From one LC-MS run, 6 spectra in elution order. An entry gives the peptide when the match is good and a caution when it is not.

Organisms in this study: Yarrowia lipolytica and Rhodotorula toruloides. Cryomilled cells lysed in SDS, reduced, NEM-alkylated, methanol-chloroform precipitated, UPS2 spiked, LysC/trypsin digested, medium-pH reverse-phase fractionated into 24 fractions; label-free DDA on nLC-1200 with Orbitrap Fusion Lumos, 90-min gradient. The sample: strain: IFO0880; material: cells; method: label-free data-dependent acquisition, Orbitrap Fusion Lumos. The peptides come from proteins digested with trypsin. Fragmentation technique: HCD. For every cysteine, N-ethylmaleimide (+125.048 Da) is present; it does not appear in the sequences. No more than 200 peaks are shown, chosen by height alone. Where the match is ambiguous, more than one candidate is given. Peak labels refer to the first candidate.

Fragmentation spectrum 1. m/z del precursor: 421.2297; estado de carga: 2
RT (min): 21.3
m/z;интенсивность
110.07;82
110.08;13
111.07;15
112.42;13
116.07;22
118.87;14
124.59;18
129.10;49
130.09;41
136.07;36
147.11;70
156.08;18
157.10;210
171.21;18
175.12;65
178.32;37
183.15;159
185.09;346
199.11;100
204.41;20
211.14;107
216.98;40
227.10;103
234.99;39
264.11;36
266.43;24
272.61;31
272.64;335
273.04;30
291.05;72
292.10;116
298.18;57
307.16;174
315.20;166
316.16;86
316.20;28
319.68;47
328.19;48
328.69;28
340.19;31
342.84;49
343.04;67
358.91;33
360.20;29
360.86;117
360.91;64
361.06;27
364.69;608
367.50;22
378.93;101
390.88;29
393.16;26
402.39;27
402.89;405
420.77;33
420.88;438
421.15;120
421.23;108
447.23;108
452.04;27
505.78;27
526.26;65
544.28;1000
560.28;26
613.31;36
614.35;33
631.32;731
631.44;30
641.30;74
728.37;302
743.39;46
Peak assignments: 544.28 y5, 631.32 y6, 364.69 y7^2, 185.09 int(PS), 272.64 y5^2, 728.37 y7, 157.10 int(PS-CO), 307.16 y6-H2O^2, 183.15 a2, 421.23 p^2, 447.23 y4, 211.14 b2, 316.16 y6^2, 175.12 y1, 298.18 b3, 613.31 y6-H2O, 360.20 y3
Ranking:
1) LPSPSNAR, probability 85%
2) other, probability 15%
Cleavages seen: 6 of 7 | Source protein: Elongator complex protein 2 (AAT19DRAFT_14918, A0A2T0A963) | Neutral mass: 840.445 Da

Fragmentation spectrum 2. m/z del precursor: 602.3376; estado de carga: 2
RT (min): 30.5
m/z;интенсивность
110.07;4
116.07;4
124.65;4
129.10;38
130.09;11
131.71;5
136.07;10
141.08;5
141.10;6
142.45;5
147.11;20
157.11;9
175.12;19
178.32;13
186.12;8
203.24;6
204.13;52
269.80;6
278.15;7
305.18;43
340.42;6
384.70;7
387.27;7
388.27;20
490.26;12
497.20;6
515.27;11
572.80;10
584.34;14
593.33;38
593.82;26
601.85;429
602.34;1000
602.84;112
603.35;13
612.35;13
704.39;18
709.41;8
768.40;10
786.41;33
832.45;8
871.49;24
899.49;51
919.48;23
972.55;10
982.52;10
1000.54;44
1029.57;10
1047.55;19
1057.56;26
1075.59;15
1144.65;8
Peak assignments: 204.13 y2, 899.49 b9, 1000.54 b10, 305.18 y3, 593.33 p-H2O^2, 129.10 y1-H2O, 786.41 b8, 1057.56 b11, 593.82 p-NH3^2, 871.49 a9, 147.11 y1, 1047.55 y11, 612.35 b6, 130.09 y1-NH3, 1029.57 y11-H2O, 768.40 b8-H2O, 982.52 b10-H2O, 186.12 y2-H2O, 384.70 b8-H2O^2
Ranking:
1) RPSSIASSLTGK, probability 95%
Cleavages seen: 6 of 11 | Neutral mass: 1202.661 Da

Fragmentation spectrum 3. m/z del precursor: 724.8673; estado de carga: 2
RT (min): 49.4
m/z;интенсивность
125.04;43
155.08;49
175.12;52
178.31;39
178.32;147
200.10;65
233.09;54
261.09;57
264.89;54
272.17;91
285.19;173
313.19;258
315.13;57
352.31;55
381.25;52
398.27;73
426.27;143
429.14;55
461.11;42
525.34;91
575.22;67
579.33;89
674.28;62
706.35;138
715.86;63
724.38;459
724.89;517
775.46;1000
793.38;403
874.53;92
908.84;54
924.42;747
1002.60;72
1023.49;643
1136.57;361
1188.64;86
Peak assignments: none
Ranking: not identified
Neutral mass: 1447.720 Da
Some peaks fit a peptide that may have been co-isolated: AGAILVMSTSGNTAR (2+, m/z 724.88): 175.12 y1, 200.10 b3, 313.19 b4, 426.27 b5, 525.34 b6, 706.35 y7, 793.38 y8, 924.42 y9, 1023.49 y10, 1136.57 y11

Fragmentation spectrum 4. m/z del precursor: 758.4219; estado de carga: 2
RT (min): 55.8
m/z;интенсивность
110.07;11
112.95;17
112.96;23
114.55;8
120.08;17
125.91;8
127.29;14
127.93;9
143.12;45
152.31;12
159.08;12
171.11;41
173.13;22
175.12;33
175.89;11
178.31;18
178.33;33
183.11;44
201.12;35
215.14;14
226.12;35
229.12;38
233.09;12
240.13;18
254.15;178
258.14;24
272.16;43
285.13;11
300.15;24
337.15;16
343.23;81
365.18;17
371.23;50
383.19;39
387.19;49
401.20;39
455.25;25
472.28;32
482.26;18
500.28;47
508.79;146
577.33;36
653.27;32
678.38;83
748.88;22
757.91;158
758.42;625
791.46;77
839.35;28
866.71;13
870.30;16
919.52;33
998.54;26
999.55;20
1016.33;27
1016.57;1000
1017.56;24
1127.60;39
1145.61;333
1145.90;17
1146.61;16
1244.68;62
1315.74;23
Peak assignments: none
Ranking: no confident match
Neutral mass: 1514.829 Da

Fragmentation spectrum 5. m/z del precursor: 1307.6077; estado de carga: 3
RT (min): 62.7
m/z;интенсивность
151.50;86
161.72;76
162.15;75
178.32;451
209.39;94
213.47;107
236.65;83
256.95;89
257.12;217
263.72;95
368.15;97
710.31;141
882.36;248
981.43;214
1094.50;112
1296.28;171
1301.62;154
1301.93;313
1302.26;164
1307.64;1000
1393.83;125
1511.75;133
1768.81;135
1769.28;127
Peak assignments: 1301.93 p-NH3^3, 882.36 y7, 257.12 b2, 981.43 y8, 1302.26 p-NH3^3 iso1, 1301.62 p-H2O^3, 710.31 y5, 1768.81 y31^2, 1094.50 y9, 368.15 b3-NH3
Ranking:
1) QQQPTMANILNHQDSYSVSATQQQQLVGDEEYNR, probability 60%
2) other, probability 40%
Neutral mass: 3919.801 Da

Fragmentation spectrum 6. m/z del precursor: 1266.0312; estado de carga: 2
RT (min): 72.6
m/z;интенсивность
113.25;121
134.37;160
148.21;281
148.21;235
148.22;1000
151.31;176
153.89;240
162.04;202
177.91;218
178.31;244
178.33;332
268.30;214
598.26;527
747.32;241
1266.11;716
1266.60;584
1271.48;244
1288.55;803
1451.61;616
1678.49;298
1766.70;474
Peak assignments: 1288.55 y10, 1451.61 y11, 598.26 y4, 1766.70 y14, 747.32 b7-H2O
Ranking:
1) TAQEATYEDAYFDEDAIYMER, probability 60%
2) other, probability 40%
Neutral mass: 2530.048 Da